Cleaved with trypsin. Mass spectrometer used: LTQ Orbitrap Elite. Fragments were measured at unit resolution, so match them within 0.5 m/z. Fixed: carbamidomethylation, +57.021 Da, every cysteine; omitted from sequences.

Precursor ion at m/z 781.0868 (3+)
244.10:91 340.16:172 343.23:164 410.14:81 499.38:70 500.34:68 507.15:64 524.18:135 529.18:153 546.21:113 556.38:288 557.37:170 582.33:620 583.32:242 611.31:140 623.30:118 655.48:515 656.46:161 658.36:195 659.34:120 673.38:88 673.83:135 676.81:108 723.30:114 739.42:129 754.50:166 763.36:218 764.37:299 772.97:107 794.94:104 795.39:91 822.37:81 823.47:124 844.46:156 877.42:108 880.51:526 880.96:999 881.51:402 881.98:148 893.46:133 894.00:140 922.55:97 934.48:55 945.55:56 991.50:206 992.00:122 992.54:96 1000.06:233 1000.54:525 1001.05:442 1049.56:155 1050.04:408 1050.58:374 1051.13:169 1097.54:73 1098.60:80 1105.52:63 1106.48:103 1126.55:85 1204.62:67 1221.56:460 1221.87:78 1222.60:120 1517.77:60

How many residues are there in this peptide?
23 residues in total.

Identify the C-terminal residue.
The residue is lysine (K).

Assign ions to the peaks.
y_2 = 244.10, b_3 = 340.16, y_3 = 343.23, y_5 = 499.38, y_6 = 556.38, b_5 = 582.33, b_5 M+1 = 583.32, y_7 = 655.48, y_7 M+1 = 656.46, y_13++ = 658.36, y_8 = 754.50, b_8 = 823.47, y_18++ = 880.96, b_17++ = 893.46, b_20++ = 1000.06, y_20++ = 1001.05, b_21++ = 1049.56, y_22-H2O++ = 1105.52, b_11 = 1126.55

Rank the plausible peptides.
LEPLEPGSGFVFENAVVGGVVPK 99%